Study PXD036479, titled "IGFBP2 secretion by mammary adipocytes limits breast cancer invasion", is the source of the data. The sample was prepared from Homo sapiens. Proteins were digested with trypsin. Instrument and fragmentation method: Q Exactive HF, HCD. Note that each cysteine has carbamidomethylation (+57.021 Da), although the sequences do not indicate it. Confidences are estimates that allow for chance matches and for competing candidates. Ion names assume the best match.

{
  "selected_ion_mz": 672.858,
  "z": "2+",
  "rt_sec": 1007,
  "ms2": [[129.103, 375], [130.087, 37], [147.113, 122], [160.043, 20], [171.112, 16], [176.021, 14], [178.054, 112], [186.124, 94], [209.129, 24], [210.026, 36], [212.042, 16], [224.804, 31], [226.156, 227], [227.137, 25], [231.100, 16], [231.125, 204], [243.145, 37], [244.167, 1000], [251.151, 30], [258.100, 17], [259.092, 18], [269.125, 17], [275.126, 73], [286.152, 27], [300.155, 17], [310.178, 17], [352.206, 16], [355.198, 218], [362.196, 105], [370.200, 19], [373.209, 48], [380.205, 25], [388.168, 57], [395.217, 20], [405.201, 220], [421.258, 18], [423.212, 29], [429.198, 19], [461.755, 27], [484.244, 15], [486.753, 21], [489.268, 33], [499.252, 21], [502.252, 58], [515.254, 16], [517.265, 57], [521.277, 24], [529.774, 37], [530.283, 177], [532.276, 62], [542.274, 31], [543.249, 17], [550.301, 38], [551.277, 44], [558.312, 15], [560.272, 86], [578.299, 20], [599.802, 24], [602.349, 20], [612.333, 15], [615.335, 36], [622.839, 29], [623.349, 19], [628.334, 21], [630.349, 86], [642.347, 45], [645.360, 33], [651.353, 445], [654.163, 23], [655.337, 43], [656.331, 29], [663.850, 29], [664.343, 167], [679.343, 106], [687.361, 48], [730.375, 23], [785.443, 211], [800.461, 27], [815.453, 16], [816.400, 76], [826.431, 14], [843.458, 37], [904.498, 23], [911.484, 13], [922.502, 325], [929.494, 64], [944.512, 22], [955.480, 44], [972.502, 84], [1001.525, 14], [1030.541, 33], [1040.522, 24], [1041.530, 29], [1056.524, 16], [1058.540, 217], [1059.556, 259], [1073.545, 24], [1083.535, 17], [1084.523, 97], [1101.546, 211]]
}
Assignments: 129.10 is y1-H2O | 130.09 is y1-NH3 | 147.11 is y1 | 171.11 is LG internal | 186.12 is GK internal | 226.16 is y2-H2O | 227.14 is y2-NH3 | 231.10 is EE-CO internal | 244.17 is y2 | 251.15 is HL internal | 259.09 is EE internal | 269.13 is b3-NH3 | 275.13 is HH internal | 286.15 is b3 | 300.16 is GLE internal | 355.20 is y3-H2O | 373.21 is y3 | 395.22 is a4 | 405.20 is b4-H2O | 421.26 is HLGL internal | 423.21 is b4 | 429.20 is GLEE internal | 461.76 is y8^2 | 484.24 is y4-H2O | 486.75 is b9^2 | 502.25 is y4 | 521.28 is y9-H2O^2 | 530.28 is y9^2 | 532.28 is a5 | 542.27 is b10-H2O^2 | 543.25 is b5-NH3 | 551.28 is b10^2 | 560.27 is b5 | 599.80 is b11^2 | 615.34 is y5 | 622.84 is y11^2 | 655.34 is b6-H2O | 656.33 is b6-NH3 | 663.85 is prec-H2O^2 | 664.34 is prec-NH3^2 | 730.38 is b7 | 785.44 is y7 | 826.43 is b8-NH3 | 843.46 is b8 | 904.50 is y8-H2O | 922.50 is y8 | 944.51 is a9 | 955.48 is b9-NH3 | 972.50 is b9 | 1059.56 is y9 | 1073.55 is a10 | 1083.54 is b10-H2O | 1084.52 is b10-NH3 | 1101.55 is b10
Candidate: [+43.0058]-GGKHHLGLEEPK 75%; GGK[+43.0058]HHLGLEEPK 5%
Too few site-determining ions to place the modification firmly.
Neutral mass: 1343.701 Da